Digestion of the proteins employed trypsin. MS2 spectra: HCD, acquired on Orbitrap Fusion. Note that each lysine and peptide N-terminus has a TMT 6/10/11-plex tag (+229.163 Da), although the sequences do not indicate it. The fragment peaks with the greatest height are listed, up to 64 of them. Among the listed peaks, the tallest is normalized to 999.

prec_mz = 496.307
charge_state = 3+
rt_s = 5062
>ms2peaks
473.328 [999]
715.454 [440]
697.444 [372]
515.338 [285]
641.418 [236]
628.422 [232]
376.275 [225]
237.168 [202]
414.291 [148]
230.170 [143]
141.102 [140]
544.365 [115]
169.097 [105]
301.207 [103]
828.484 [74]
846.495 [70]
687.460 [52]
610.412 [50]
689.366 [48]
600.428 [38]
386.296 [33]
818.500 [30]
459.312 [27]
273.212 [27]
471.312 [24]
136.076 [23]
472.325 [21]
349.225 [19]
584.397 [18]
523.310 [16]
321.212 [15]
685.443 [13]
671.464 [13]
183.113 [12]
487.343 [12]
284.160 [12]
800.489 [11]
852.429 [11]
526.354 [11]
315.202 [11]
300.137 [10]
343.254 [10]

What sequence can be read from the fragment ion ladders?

In neutral form, the 3+ precursor at m/z 496.307 has a mass of 1485.899 Da.

For the y series, read from the C-terminus and start from water plus a proton (19.018):
y1 376.275: +357.257 = K(+229.16)
y2 473.328: +97.053 = P
y3 544.365: +71.037 = A
y4 641.418: +97.053 = P
From: last y ion; to: whole peptide (MH+); difference: 845.49 = residues left unassigned

b ions read from the N-terminal end; the starting point is a proton (1.007):
b1 301.207: +300.200 = A with the terminal +229.16
b2 414.291: +113.084 = L/I
b3 515.338: +101.047 = T
b4 628.422: +113.084 = L/I
b5 715.454: +87.032 = S
b6 846.495: +131.041 = M

The matched peptide is AITLSMPAPK, calculated mass 1485.899 Da. The ladders do not distinguish L from I.

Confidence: secure
Assigned peaks:
* 141.10 = internal PA-CO
* 169.10 = internal PA
* 230.17 = cleaved tag
* 237.17 = y(2)++
* 273.21 = a(1)
* 300.14 = internal MPA
* 301.21 = b(1)
* 321.21 = y(4)++
* 376.28 = y(1)
* 386.30 = a(2)
* 414.29 = b(2)
* 473.33 = y(2)
* 487.34 = a(3)
* 515.34 = b(3)
* 526.35 = y(3)-H2O
* 544.37 = y(3)
* 600.43 = a(4)
* 610.41 = b(4)-H2O
* 628.42 = b(4)
* 641.42 = y(4)
* 687.46 = a(5)
* 697.44 = b(5)-H2O
* 715.45 = b(5)
* 818.50 = a(6)
* 828.48 = b(6)-H2O
* 846.50 = b(6)